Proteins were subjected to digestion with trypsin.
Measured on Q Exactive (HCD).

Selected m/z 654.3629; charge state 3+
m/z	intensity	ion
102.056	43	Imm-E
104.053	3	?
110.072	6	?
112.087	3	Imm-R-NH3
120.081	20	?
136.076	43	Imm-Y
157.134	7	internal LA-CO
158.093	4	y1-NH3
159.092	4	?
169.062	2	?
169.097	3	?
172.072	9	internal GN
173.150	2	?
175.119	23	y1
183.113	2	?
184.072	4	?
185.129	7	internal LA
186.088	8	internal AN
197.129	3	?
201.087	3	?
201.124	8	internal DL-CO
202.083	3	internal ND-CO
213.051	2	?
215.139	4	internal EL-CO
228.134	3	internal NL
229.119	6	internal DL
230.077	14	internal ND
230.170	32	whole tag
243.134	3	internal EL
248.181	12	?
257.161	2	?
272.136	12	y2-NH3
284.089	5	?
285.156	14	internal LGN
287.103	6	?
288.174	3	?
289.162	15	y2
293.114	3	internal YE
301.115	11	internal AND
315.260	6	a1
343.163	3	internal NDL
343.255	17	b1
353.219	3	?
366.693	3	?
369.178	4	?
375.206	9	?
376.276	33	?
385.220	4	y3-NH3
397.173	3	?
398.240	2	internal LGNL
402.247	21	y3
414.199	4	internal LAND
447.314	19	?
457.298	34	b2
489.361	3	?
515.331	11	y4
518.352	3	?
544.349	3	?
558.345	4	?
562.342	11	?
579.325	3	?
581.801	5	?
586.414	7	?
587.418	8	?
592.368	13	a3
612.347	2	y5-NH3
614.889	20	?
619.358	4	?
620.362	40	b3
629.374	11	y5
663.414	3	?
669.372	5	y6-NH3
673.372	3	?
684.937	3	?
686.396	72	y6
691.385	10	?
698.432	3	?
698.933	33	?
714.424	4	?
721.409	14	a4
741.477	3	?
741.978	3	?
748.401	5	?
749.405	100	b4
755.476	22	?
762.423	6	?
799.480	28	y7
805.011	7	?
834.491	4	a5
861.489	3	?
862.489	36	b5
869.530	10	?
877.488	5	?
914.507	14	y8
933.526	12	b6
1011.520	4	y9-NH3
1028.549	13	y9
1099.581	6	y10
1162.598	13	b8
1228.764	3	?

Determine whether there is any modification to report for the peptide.
Yes, it has a TMT 6/10/11-plex tag on the N-terminus.

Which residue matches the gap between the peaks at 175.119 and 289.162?
The difference is 114.043, which corresponds to asparagine (N), residue mass 114.043.

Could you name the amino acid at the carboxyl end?
R (arginine).

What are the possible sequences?
1) [TMT6plex]-INYELANDLGNLLNR - 99%

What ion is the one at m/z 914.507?
m/z 914.507 is assigned as y8, that is, the last 8 residues (DLGNLLNR), charge 1+.

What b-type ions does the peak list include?
b1, b2, b3, b4, b5, b6 and b8.

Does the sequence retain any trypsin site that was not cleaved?
Zero.

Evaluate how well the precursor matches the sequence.
From the calculated m/z, 654.3600, an error of +4.5 ppm follows.